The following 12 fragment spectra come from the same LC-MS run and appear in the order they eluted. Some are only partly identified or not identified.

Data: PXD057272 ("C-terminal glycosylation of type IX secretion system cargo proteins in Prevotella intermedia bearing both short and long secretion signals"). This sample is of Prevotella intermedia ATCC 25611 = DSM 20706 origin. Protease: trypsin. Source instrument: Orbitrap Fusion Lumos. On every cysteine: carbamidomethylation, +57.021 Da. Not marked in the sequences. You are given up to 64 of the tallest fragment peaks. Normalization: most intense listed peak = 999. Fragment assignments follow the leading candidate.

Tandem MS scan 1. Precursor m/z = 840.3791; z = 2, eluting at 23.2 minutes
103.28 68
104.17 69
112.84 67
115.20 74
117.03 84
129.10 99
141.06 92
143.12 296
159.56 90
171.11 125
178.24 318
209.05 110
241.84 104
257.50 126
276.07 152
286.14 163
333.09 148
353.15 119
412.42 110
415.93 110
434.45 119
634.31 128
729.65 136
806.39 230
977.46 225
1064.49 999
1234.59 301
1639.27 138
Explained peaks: 129.10 = y1-H2O+; 143.12 = a2+; 171.11 = b2+; 276.07 = int(DC); 286.14 = b3+; 333.09 = int(DCG); 806.39 = y7+; 977.46 = y9+; 1064.49 = y10+; 1234.59 = y12+
Candidate: GLDCGISGNSGKDE(+14.02)EK - 15% or GLDCGISGNSGKDEE(+14.02)K - 15%
Too few site-determining ions to place the modification firmly.

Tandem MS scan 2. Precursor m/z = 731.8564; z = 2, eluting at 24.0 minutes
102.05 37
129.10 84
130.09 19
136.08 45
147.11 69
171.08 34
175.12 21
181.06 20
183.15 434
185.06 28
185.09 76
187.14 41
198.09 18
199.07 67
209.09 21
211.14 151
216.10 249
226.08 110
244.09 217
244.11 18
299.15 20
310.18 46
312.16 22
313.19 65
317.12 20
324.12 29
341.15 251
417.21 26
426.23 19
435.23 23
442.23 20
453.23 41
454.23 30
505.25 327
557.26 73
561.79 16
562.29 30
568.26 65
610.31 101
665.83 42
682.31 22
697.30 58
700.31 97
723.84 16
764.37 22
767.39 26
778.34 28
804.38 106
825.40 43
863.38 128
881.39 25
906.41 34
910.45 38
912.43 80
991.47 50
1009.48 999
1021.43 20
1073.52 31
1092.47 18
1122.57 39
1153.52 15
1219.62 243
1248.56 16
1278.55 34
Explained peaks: 102.05 = immonium E; 129.10 = y1-H2O+; 130.09 = y1-NH3+; 136.08 = immonium Y; 147.11 = y1+; 183.15 = int(PI-CO); 185.09 = int(PS); 211.14 = int(PI); 216.10 = a2+; 226.08 = b2-H2O+; 244.09 = b2+; 310.18 = y2+; 313.19 = int(PSK); 324.12 = b3-NH3+; 341.15 = b3+; 426.23 = a4+; 435.23 = y3-H2O+; 442.23 = int(PSKE); 453.23 = y3+; 454.23 = b4+; 505.25 = y8++; 557.26 = int(PSKED); 561.79 = y9++; 568.26 = y4+; 610.31 = y10++; 665.83 = y11-H2O++; 697.30 = y5+; 700.31 = int(PSKEDE(+14.02)); 825.40 = y6+; 912.43 = y7+; 991.47 = y8-H2O+; 1009.48 = y8+; 1122.57 = y9+; 1219.62 = y10+
Candidate: NEPIPSKEDE(+14.02)YK - 90%

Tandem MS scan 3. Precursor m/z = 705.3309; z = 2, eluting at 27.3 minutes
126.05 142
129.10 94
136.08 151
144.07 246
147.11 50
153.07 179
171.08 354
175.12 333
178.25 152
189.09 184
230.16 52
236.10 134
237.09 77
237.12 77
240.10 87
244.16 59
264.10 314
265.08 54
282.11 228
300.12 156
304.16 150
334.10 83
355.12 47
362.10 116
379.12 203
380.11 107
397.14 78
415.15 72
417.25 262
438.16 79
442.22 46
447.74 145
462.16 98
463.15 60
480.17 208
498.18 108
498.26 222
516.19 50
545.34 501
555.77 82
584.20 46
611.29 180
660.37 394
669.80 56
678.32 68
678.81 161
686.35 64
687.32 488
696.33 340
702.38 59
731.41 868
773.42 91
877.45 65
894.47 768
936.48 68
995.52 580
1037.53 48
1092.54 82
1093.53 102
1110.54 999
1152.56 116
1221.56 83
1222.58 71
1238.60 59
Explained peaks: 136.08 = immonium Y; 144.07 = a1+; 175.12 = y1+; 282.11 = b2-H2O+; 300.12 = b2+; 304.16 = y2+; 397.14 = b3-H2O+; 415.15 = b3+; 417.25 = y3+; 447.74 = y7++; 498.18 = b4-H2O+; 498.26 = y8++; 516.19 = b4+; 545.34 = y4+; 555.77 = y9++; 611.29 = y10-NH3++; 660.37 = y5+; 696.33 = precursor-H2O++; 731.41 = y6+; 877.45 = y7-NH3+; 894.47 = y7+; 995.52 = y8+; 1092.54 = y9-H2O+; 1110.54 = y9+; 1238.60 = y10+
Candidate: (+42.01)-EQDTYADKLER - 85%

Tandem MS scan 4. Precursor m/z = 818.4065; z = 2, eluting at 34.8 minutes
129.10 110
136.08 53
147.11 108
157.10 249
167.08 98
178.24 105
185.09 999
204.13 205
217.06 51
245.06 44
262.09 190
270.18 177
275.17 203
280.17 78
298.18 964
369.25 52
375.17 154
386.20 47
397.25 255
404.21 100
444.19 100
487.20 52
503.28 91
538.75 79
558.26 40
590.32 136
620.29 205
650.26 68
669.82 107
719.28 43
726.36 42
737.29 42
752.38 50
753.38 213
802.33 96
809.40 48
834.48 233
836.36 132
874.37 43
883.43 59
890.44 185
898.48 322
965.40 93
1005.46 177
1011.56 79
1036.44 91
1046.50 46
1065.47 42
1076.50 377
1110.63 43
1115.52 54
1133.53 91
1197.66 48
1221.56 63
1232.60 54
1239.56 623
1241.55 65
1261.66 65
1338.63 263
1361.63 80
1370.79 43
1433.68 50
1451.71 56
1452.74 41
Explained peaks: 129.10 = y1-H2O+; 136.08 = immonium Y; 147.11 = y1+; 157.10 = a2+; 167.08 = b2-H2O+; 185.09 = b2+; 204.13 = y2+; 270.18 = a3+; 275.17 = y3+; 280.17 = b3-H2O+; 298.18 = b3+; 369.25 = a4+; 386.20 = y4-H2O+; 397.25 = b4+; 404.21 = y4+; 487.20 = int(YADH); 503.28 = y5+; 538.75 = y10++; 558.26 = b10-H2O++; 590.32 = y6+; 620.29 = y11++; 669.82 = y12++; 726.36 = y13++; 753.38 = y7+; 809.40 = precursor-H2O++; 883.43 = b8+; 890.44 = y8+; 1005.46 = y9+; 1046.50 = b9+; 1076.50 = y10+; 1115.52 = b10-H2O+; 1133.53 = b10+; 1221.56 = y11-H2O+; 1232.60 = b11+; 1239.56 = y11+; 1338.63 = y12+; 1361.63 = b12+; 1451.71 = y13+
Candidate: (+42.01)-AALVYADHYSVEAGK - 70%

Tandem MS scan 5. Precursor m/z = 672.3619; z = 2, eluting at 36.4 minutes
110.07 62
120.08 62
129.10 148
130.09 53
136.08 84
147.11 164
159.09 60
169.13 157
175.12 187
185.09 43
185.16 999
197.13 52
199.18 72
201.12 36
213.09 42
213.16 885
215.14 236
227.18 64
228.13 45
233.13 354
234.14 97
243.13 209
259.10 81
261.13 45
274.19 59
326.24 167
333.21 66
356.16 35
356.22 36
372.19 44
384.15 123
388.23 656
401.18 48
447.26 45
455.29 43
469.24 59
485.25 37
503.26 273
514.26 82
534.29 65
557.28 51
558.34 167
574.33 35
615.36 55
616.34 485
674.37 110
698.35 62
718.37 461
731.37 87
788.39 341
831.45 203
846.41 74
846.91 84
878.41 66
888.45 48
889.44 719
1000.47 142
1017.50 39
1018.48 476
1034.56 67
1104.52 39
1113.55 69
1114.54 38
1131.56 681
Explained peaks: 175.12 = y1+; 185.16 = a2+; 199.18 = int(IL-CO); 213.16 = b2+; 215.14 = int(LE-CO); 227.18 = int(IL); 243.13 = int(LE); 274.19 = y2+; 326.24 = b3+; 356.22 = int(ILE); 388.23 = y3+; 455.29 = b4+; 485.25 = y4-H2O+; 503.26 = y4+; 557.28 = y10-H2O++; 616.34 = y5+; 731.37 = y6+; 788.39 = y7+; 889.44 = y8+; 1000.47 = y9-H2O+; 1018.48 = y9+; 1113.55 = y10-H2O+; 1114.54 = y10-NH3+; 1131.56 = y10+
Candidate: VILETGDLN(+0.98)NVR - 95% or VILETGDLNN(+0.98)VR - 5%
Too few site-determining ions to place the modification firmly.

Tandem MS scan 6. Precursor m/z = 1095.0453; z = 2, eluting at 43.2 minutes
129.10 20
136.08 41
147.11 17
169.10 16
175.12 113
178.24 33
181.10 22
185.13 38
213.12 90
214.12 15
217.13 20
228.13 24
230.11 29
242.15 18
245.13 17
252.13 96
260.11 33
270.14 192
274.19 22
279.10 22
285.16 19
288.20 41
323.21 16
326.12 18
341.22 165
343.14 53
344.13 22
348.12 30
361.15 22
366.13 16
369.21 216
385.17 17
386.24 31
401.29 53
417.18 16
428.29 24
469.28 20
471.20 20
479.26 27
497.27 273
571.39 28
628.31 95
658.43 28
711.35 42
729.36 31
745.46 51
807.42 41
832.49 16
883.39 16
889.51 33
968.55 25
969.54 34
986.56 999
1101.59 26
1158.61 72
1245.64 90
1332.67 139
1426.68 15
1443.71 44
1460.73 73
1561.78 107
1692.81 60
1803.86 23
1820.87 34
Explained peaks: 175.12 = y1+; 185.13 = a2+; 213.12 = b2+; 228.13 = int(VQ); 230.11 = int(TQ); 242.15 = a3+; 252.13 = b3-H2O+; 260.11 = int(QM); 270.14 = b3+; 285.16 = int(GVQ); 288.20 = y2+; 341.22 = a4+; 343.14 = int(QMT-H2O); 361.15 = int(QMT); 369.21 = b4+; 401.29 = y3+; 469.28 = a5+; 479.26 = b5-H2O+; 497.27 = b5+; 571.39 = y5+; 628.31 = b6+; 658.43 = y6+; 711.35 = b7-H2O+; 729.36 = b7+; 745.46 = y7+; 832.49 = y8+; 889.51 = y9+; 968.55 = y10-H2O+; 969.54 = y10-NH3+; 986.56 = y10+; 1101.59 = y11+; 1158.61 = y12+; 1245.64 = y13+; 1332.67 = y14+; 1443.71 = y15-NH3+; 1460.73 = y15+; 1561.78 = y16+; 1692.81 = y17+; 1803.86 = y18-NH3+; 1820.87 = y18+
Candidate: (+26.02)-VSGVQMTQSSGDPGSSSGILIR - 85%

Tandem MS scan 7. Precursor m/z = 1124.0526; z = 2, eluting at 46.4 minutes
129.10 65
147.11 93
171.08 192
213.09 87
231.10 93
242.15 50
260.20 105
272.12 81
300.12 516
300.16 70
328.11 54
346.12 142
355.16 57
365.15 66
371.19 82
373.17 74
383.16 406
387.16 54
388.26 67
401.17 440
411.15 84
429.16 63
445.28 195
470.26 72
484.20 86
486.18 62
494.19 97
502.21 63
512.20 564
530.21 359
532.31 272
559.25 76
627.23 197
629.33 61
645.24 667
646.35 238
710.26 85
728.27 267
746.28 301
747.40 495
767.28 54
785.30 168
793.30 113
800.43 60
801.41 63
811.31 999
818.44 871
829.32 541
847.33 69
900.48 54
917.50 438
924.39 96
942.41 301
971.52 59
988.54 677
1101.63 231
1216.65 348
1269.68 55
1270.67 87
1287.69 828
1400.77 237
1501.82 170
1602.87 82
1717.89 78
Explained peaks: 129.10 = y1-H2O+; 147.11 = y1+; 171.08 = b2+; 213.09 = int(ET-H2O); 231.10 = int(ET); 242.15 = int(QI); 260.20 = y2+; 272.12 = a3+; 300.12 = b3+; 300.16 = int(IAD); 328.11 = int(TED-H2O); 346.12 = int(TED); 371.19 = int(ADIA); 373.17 = a4+; 383.16 = b4-H2O+; 387.16 = int(NSGQ); 388.26 = y3+; 401.17 = b4+; 445.28 = y4+; 502.21 = a5+; 512.20 = b5-H2O+; 530.21 = b5+; 532.31 = y5+; 627.23 = b6-H2O+; 629.33 = y6-NH3+; 645.24 = b6+; 646.35 = y6+; 728.27 = b7-H2O+; 746.28 = b7+; 747.40 = y7+; 800.43 = y8-H2O+; 801.41 = y8-NH3+; 818.44 = y8+; 829.32 = b8-H2O+; 847.33 = b8+; 900.48 = y9-NH3+; 917.50 = y9+; 942.41 = b9-H2O+; 971.52 = y10-NH3+; 988.54 = y10+; 1101.63 = y11+; 1216.65 = y12+; 1269.68 = y13-H2O+; 1270.67 = y13-NH3+; 1287.69 = y13+; 1400.77 = y14+; 1501.82 = y15+; 1602.87 = y16+; 1717.89 = y17+
Candidate: (+26.02)-SGETEDTTIADIAVATNSGQIK - 90%

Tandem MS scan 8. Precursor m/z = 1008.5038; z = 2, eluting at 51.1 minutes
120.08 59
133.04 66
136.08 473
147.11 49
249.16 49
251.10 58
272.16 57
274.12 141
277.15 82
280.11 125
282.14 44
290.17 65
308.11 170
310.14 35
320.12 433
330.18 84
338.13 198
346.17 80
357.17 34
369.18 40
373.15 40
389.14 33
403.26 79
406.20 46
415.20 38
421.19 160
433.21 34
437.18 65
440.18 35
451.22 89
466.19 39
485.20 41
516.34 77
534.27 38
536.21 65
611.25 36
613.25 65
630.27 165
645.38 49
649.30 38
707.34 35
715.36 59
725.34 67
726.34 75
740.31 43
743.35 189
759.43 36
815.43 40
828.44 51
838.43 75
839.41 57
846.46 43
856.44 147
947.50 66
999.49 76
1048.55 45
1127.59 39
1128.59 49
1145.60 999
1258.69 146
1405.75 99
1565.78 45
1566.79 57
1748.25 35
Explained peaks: 120.08 = immonium F; 133.04 = immonium C(cam); 136.08 = immonium Y; 147.11 = y1+; 249.16 = int(YL-CO); 251.10 = int(SY); 272.16 = y2-H2O+; 274.12 = int(LC); 277.15 = int(YL); 280.11 = int(CF-CO); 290.17 = y2+; 308.11 = int(CF); 310.14 = a3+; 320.12 = b3-H2O+; 338.13 = b3+; 357.17 = int(NEL); 403.26 = y3+; 421.19 = int(LCF); 433.21 = b4-H2O+; 437.18 = int(YLC); 451.22 = b4+; 516.34 = y4+; 534.27 = int(LCFL); 611.25 = b5+; 630.27 = int(PTTSNE); 645.38 = y5+; 740.31 = b6-H2O+; 759.43 = y6+; 828.44 = y7-H2O+; 846.46 = y7+; 947.50 = y8+; 999.49 = precursor-H2O++; 1048.55 = y9+; 1127.59 = y10-H2O+; 1128.59 = y10-NH3+; 1145.60 = y10+; 1258.69 = y11+; 1405.75 = y12+; 1565.78 = y13+; 1566.79 = y13+ M+1
Candidate: SSYLCFLPTTSNELLE(+14.02)K - 90%

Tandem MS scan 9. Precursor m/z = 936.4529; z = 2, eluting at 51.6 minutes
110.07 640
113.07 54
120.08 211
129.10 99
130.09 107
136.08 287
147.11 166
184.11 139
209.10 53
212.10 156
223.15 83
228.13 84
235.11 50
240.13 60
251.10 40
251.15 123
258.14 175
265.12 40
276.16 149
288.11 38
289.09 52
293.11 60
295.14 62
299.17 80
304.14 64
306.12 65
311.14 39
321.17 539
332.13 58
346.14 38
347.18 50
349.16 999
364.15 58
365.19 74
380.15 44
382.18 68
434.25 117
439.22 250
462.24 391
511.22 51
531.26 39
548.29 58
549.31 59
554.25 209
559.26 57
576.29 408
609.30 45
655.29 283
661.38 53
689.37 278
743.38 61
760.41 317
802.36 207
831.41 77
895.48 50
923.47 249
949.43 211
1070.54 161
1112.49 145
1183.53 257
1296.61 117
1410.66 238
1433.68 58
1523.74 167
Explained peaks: 110.07 = immonium H; 113.07 = a1+; 120.08 = immonium F; 129.10 = y1-H2O+; 130.09 = y1-NH3+; 136.08 = immonium Y; 147.11 = y1+; 184.11 = a2+; 209.10 = int(AH); 212.10 = b2+; 223.15 = int(HL-CO); 228.13 = int(LN); 235.11 = int(AY); 251.15 = int(HL); 258.14 = y2-H2O+; 265.12 = int(YE-CO); 276.16 = y2+; 293.11 = int(YE); 295.14 = int(FF); 299.17 = int(NIA); 311.14 = int(YF); 321.17 = a3+; 332.13 = b3-NH3+; 346.14 = int(FTD-H2O); 349.16 = b3+; 364.15 = int(FTD); 365.19 = int(HLN); 380.15 = int(TDY); 382.18 = int(AYF); 434.25 = a4+; 439.22 = y3+; 462.24 = b4+; 511.22 = int(FFTD); 548.29 = a5+; 554.25 = y4+; 559.26 = b5-NH3+; 576.29 = b5+; 609.30 = b10++; 655.29 = y5+; 661.38 = a6+; 689.37 = b6+; 743.38 = b7-NH3+; 760.41 = b7+; 802.36 = y6+; 895.48 = a8+; 923.47 = b8+; 949.43 = y7+; 1070.54 = b9+; 1112.49 = y8+; 1183.53 = y9+; 1296.61 = y10+; 1410.66 = y11+; 1433.68 = b12+; 1523.74 = y12+
Candidate: (+26.02)-NAHLNIAYFFTDYEK - 90%

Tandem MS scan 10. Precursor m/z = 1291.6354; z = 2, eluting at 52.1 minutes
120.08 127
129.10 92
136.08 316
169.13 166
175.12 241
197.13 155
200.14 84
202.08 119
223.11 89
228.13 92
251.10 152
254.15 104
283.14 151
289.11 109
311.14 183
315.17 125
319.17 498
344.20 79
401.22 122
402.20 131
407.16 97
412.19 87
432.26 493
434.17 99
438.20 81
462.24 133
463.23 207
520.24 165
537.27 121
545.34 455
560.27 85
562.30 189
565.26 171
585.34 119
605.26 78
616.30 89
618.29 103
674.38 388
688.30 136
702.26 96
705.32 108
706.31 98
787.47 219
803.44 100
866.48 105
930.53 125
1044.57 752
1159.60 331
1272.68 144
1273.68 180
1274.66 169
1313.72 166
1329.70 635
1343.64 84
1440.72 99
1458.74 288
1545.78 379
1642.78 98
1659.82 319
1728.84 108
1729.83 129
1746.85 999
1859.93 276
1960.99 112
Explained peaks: 136.08 = immonium Y; 175.12 = y1+; 200.14 = int(NL-CO); 202.08 = int(SN); 223.11 = a2+; 228.13 = int(NL); 251.10 = b2+; 289.11 = int(SSN); 315.17 = int(SNL); 319.17 = y3+; 402.20 = int(SSNL); 432.26 = y4+; 434.17 = b4-H2O+; 537.27 = a5+; 545.34 = y5+; 565.26 = b5+; 605.26 = b6-NH3+; 705.32 = b7-H2O+; 706.31 = b7-NH3+; 787.47 = y7+; 930.53 = y8+; 1044.57 = y9+; 1159.60 = y10+; 1272.68 = y11+; 1273.68 = y11+ M+1; 1329.70 = y12+; 1440.72 = y13-H2O+; 1458.74 = y13+; 1545.78 = y14+; 1642.78 = y15-NH3+; 1659.82 = y15+; 1728.84 = y16-H2O+; 1729.83 = y16-NH3+; 1746.85 = y16+; 1859.93 = y17+; 1960.99 = y18+
Candidate: YSSNLGTISNSEGLDNE(+14.02)VE(+14.02)ILGSR - 90%

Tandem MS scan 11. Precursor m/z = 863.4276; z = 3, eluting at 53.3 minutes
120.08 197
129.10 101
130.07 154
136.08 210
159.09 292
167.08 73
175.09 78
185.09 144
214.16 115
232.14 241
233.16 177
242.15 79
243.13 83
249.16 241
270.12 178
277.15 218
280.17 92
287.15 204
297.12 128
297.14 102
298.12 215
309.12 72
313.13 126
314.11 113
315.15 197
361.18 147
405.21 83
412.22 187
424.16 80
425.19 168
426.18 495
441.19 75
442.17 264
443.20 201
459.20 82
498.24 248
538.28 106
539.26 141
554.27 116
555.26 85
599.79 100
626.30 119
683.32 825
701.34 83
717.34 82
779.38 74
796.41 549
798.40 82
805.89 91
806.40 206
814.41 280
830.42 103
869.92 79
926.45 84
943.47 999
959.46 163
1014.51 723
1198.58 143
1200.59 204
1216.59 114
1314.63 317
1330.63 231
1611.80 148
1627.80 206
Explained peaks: 120.08 = immonium F; 136.08 = immonium Y; 159.09 = immonium W; 167.08 = int(PS-H2O); 185.09 = int(PS); 214.16 = int(QI-CO); 232.14 = y2+; 242.15 = int(QI); 243.13 = int(IE); 249.16 = int(IY-CO); 277.15 = int(IY); 313.13 = b2-H2O+; 314.11 = b2-NH3+; 361.18 = y3+; 405.21 = int(QIY); 412.22 = int(PSIN); 441.19 = b3-H2O+; 442.17 = b3-NH3+; 459.20 = b3+; 498.24 = y4+; 554.27 = b4-H2O+; 555.26 = b4-NH3+; 626.30 = y5+; 683.32 = y6+; 717.34 = b5-H2O+; 779.38 = y7-NH3+; 796.41 = y7+; 806.40 = y14++; 830.42 = b6-H2O+; 926.45 = y8-NH3+; 943.47 = y8+; 959.46 = b7-H2O+; 1014.51 = y9+; 1198.58 = b20-H2O++; 1200.59 = y10+; 1314.63 = y11+; 1611.80 = y14+; 1627.80 = b13-H2O+
Candidate: QW(+15.99)QIYIEPSINWAFLGQHEGR - 60%

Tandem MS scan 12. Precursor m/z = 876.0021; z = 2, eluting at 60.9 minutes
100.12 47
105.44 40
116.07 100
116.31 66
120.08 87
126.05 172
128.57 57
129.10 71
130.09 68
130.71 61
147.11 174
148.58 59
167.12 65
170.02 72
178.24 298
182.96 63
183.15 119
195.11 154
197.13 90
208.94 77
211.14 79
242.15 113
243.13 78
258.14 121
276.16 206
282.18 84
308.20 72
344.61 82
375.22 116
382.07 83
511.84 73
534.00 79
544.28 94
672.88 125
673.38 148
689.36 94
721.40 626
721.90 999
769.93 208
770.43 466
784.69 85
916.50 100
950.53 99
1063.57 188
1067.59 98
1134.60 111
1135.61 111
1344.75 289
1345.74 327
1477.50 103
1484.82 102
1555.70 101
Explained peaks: 120.08 = immonium F; 129.10 = y1-H2O+; 130.09 = y1-NH3+; 147.11 = y1+; 258.14 = y2-H2O+; 276.16 = y2+; 282.18 = int(PLA); 308.20 = int(PPL); 375.22 = y3+; 544.28 = int(PLAFD); 672.88 = y12++; 673.38 = y12++ M+1; 721.40 = y13++; 721.90 = y13++ M+1; 769.93 = y14++; 916.50 = y8+; 950.53 = b9+; 1063.57 = y9+; 1134.60 = y10+; 1135.61 = y10+ M+1; 1344.75 = y12+; 1345.74 = y12+ M+1
Candidate: LVPPPLAFDVLE(+14.02)AVEK - 80%